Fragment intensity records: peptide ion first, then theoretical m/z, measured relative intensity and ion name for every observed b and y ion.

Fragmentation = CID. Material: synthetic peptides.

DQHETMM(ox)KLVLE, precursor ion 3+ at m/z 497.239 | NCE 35
(148.060,10) y1
(191.079,1) b3++
(244.093,1) b2
(261.145,10) y2
(301.200,1) y5++
(306.125,1) b5++
(360.213,1) y3
(371.645,3) b6++
(374.717,3) y6++
(381.152,1) b3
(440.238,4) y7++
(445.163,2) b7++
(473.297,2) y4
(490.761,2) y8++
(509.210,2) b8++
(510.194,2) b4
(555.283,1) y9++
(565.752,7) b9++
(601.392,9) y5
(611.242,4) b5
(615.286,29) b10++
(623.812,2) y10++
(671.828,100) b11++
(687.841,1) y11++
(742.282,2) b6
(748.427,15) y6
(879.468,1) y7
(889.318,3) b7
(980.516,1) y8
(1017.413,1) b8
(1130.497,1) b9
(1229.565,1) b10

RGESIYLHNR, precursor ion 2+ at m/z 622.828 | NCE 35
(175.119,4) y1
(214.130,6) b2
(272.148,13) b5++
(289.162,14) y2
(343.172,31) b3
(353.680,3) b6++
(408.230,6) y6++
(410.222,3) b7++
(426.221,23) y3
(430.204,10) b4
(478.751,26) b8++
(516.267,8) y8++
(535.773,68) b9++
(539.305,21) y4
(543.289,18) b5
(544.778,32) y9++
(702.368,40) y5
(706.352,32) b6
(815.452,19) y6
(819.436,100) b7
(902.484,72) y7
(956.495,49) b8
(1031.527,20) y8
(1070.538,71) b9
(1088.548,70) y9

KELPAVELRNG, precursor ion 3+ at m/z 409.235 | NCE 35
(186.118,1) b3++
(190.082,4) y2
(230.137,5) y4++
(234.644,5) b4++
(258.145,1) b2
(270.163,5) b5++
(294.659,19) y5++
(319.697,41) b6++
(344.193,34) y6++
(346.183,23) y3
(371.229,30) b3
(379.711,2) y7++
(384.219,60) b7++
(428.238,5) y8++
(440.761,18) b8++
(459.267,62) y4
(468.282,4) b4
(518.811,30) b9++
(539.319,100) b5
(549.301,11) y10++
(575.833,16) b10++
(588.310,71) y5
(638.387,36) b6
(687.378,3) y6
(758.416,1) y7
(767.430,10) b7
(855.468,1) y8

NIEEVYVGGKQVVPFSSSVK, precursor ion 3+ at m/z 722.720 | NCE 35
(210.626,1) y4++
(228.134,2) b2
(246.181,1) y2
(254.142,1) y5++
(333.213,1) y3
(357.177,3) b3
(376.203,20) y7++
(420.245,1) y4
(425.737,3) y8++
(475.271,2) y9++
(486.219,4) b4
(507.277,2) y5
(539.301,2) y10++
(545.282,4) b10++
(585.288,7) b5
(603.348,1) y11++
(609.312,16) b11++
(631.859,6) y12++
(654.346,8) y6
(658.846,48) b12++
(660.370,14) y13++
(708.380,91) b13++
(709.904,16) y14++
(748.351,4) b6
(751.398,100) y7
(756.906,2) b14++
(791.435,11) y15++
(830.441,4) b15++
(840.970,7) y16++
(847.420,7) b7
(850.467,19) y8
(873.957,2) b16++
(904.441,4) b8
(905.491,16) y17++
(917.473,2) b17++
(949.535,5) y9
(960.989,6) b18++
(961.463,8) b9
(970.012,88) y18++
(1010.523,8) b19++
(1026.554,3) y19++
(1077.594,2) y10
(1089.557,3) b10
(1205.689,1) y11
(1217.616,8) b11
(1316.684,7) b12
(1319.732,1) y13
(1415.753,5) b13
(1418.800,1) y14
(1680.932,1) y16

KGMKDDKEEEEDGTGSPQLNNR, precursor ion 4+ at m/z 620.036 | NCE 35
(175.119,1) y1
(186.124,1) b2
(187.434,1) b5+++
(202.106,1) y3++
(225.776,3) b6+++
(258.648,3) y4++
(268.474,1) b7+++
(289.162,3) y2
(311.488,1) b8+++
(317.164,1) b3
(338.160,1) b6++
(371.204,57) y6++
(397.517,1) b10+++
(402.208,2) b7++
(403.205,25) y3
(414.720,4) y7++
(440.531,1) b11+++
(443.230,2) y8++
(445.259,1) b4
(466.729,1) b8++
(478.873,1) b12+++
(493.754,1) y9++
(497.880,2) b13+++
(516.289,40) y4
(522.265,2) y10++
(531.250,2) b9++
(531.563,2) b14+++
(550.570,2) b15+++
(560.286,3) b5
(579.581,13) b16+++
(579.779,23) y11++
(595.772,6) b10++
(601.610,5) y16+++
(639.952,1) y17+++
(644.300,20) y12++
(644.347,20) y5
(654.618,26) b18+++
(660.293,1) b11++
(675.313,1) b6
(678.294,1) y18+++
(692.313,20) b19+++
(708.821,1) y13++
(717.806,3) b12++
(720.993,1) y19+++
(730.327,4) b20+++
(741.400,20) y6
(746.317,2) b13++
(764.673,2) y20+++
(768.341,3) b21+++
(773.342,1) y14++
(783.680,1) y21+++
(796.841,11) b14++
(803.408,1) b7
(825.352,10) b15++
(828.432,2) y7
(837.864,1) y15++
(868.868,100) b16++
(885.454,1) y8
(901.911,1) y16++
(917.394,1) b17++
(932.451,1) b8
(959.425,1) y17++
(981.423,8) b18++
(986.501,1) y9
(1037.965,1) b19++
(1043.523,1) y10
(1061.493,1) b9
(1158.550,1) y11
(1190.536,1) b10
(1434.605,1) b12
(1649.696,1) b15

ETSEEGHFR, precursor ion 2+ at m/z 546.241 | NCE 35
(175.119,20) y1
(231.098,5) b2
(318.130,1) b3
(322.187,49) y2
(323.159,12) y5++
(387.680,11) y6++
(431.196,97) y7++
(447.172,8) b4
(459.185,25) b8++
(459.246,25) y3
(481.720,54) y8++
(516.268,100) y4
(576.215,7) b5
(633.236,5) b6
(645.310,54) y5
(770.295,19) b7
(774.353,17) y6
(861.385,64) y7
(917.364,36) b8
(962.433,19) y8

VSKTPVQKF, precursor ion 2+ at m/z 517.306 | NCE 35
(166.086,7) y1
(187.108,7) b2
(257.155,3) b5++
(294.181,28) y2
(309.684,1) y5++
(315.203,26) b3
(360.208,1) y6++
(370.719,3) b7++
(416.250,67) b4
(422.240,13) y3
(424.255,77) y7++
(434.766,28) b8++
(467.771,79) y8++
(612.372,16) b6
(618.361,100) y5
(719.409,77) y6
(740.430,41) b7
(847.504,17) y7
(868.525,12) b8
(934.536,9) y8